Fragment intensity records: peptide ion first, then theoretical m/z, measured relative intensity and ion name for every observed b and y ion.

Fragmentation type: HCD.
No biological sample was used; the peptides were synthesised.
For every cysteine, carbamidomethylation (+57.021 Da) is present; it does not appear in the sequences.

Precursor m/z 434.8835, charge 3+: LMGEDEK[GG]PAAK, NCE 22
- 147.113 <50> y1
- 193.624 <60> y4++
- 218.150 <50> y2
- 245.132 <150> b2
- 289.187 <30> y3
- 314.692 <40> y5++
- 379.214 <40> y6++
- 386.240 <550> y4
- 431.196 <20> b4
- 436.727 <100> y7++
- 459.205 <50> b7++
- 501.249 <80> y8++
- 529.759 <1000> y9++
- 546.223 <30> b5
- 595.280 <730> y10++
- 628.378 <80> y5
- 675.265 <20> b6
- 757.420 <40> y6
- 872.447 <120> y7
- 917.403 <20> b7
- 1001.490 <10> y8
- 1058.511 <20> y9

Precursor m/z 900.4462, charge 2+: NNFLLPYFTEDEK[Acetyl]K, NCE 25
- 229.093 <120> b2
- 317.218 <10> y2
- 376.162 <320> b3
- 489.246 <280> b4
- 561.288 <20> y4
- 599.785 <30> y9++
- 602.330 <130> b5
- 656.327 <20> y10++
- 690.330 <10> y5
- 791.378 <30> y6
- 938.447 <30> y7
- 1101.510 <20> y8
- 1198.563 <1000> y9
- 1311.647 <230> y10
- 1424.731 <100> y11
- 1571.799 <30> y12

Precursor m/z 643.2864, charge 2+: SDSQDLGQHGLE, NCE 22
- 148.060 <188> y1
- 203.066 <250> b2
- 261.145 <31> y2
- 290.098 <78> b3
- 418.157 <125> b4
- 455.225 <125> y4
- 498.741 <62> y9++
- 513.218 <109> b10++
- 533.184 <188> b5
- 542.257 <688> y10++
- 569.760 <328> b11++
- 583.283 <47> y5
- 640.305 <1000> y6
- 646.268 <281> b6
- 753.389 <297> y7
- 831.348 <47> b8
- 868.416 <594> y8
- 996.474 <109> y9
- 1025.428 <47> b10
- 1083.506 <156> y10
- 1138.512 <141> b11

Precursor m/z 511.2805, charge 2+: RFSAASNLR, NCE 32
- 175.119 <1000> y1
- 288.203 <50> y2
- 304.177 <50> b2
- 424.225 <60> b8++
- 462.246 <240> b4
- 489.278 <70> y4
- 533.283 <250> b5
- 560.315 <170> y5
- 620.315 <310> b6
- 631.352 <190> y6
- 718.384 <470> y7
- 734.358 <630> b7
- 847.442 <370> b8
- 865.453 <730> y8

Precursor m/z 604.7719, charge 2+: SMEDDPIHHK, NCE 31
- 147.113 <100> y1
- 219.080 <550> b2
- 284.172 <310> y2
- 316.187 <80> y5++
- 348.122 <150> b3
- 373.701 <40> y6++
- 421.231 <270> y3
- 431.214 <40> y7++
- 463.149 <60> b4
- 495.736 <240> y8++
- 534.315 <40> y4
- 561.256 <240> y9++
- 578.176 <90> b5
- 631.367 <1000> y5
- 746.394 <280> y6
- 788.313 <50> b7
- 861.421 <440> y7
- 925.372 <140> b8
- 990.464 <850> y8
- 1062.431 <70> b9

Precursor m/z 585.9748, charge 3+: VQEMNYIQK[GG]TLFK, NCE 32
- 147.113 <250> y1
- 228.134 <380> b2
- 294.181 <350> y2
- 357.177 <190> b3
- 407.265 <140> y3
- 439.758 <50> y6++
- 488.217 <50> b4
- 496.300 <50> y7++
- 508.313 <350> y4
- 577.832 <40> y8++
- 602.260 <210> b5
- 634.854 <40> y9++
- 700.374 <80> y10++
- 750.451 <560> y5
- 764.895 <40> y11++
- 765.324 <270> b6
- 805.406 <20> b12++
- 878.509 <1000> y6
- 991.594 <510> y7
- 1154.657 <180> y8
- 1268.700 <120> y9
- 1399.740 <30> y10

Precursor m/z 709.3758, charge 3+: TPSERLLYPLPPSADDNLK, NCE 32
- 147.113 <50> y1
- 199.108 <50> b2
- 260.197 <20> y2
- 342.687 <30> b6++
- 374.240 <40> y3
- 399.229 <50> b7++
- 430.211 <230> y8++
- 478.738 <1000> y9++
- 480.761 <140> b8++
- 489.267 <60> y4
- 529.287 <170> b9++
- 571.283 <20> b5
- 585.830 <20> b10++
- 604.294 <30> y5
- 675.331 <50> y6
- 684.367 <40> b6
- 762.363 <130> y7
- 797.452 <150> b7
- 859.416 <460> y8
- 956.468 <640> y9
- 960.515 <430> b8
- 1057.568 <20> b9
- 1166.605 <20> y11
- 1170.652 <340> b10

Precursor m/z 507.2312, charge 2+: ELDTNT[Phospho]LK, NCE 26
- 147.113 <280> y1
- 243.134 <120> b2
- 260.197 <200> y2
- 386.168 <150> y6++
- 441.211 <260> y3
- 555.254 <450> y4
- 656.302 <470> y5
- 771.328 <1000> y6

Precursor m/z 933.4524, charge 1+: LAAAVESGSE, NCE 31
- 148.060 <50> y1
- 185.128 <130> b2
- 235.092 <100> y2
- 256.166 <560> b3
- 292.114 <80> y3
- 327.203 <1000> b4
- 379.146 <210> y4
- 426.271 <440> b5
- 508.189 <210> y5
- 555.314 <210> b6
- 607.257 <140> y6
- 642.346 <70> b7
- 678.294 <40> y7
- 699.367 <40> b8
- 749.331 <40> y8
- 786.399 <30> b9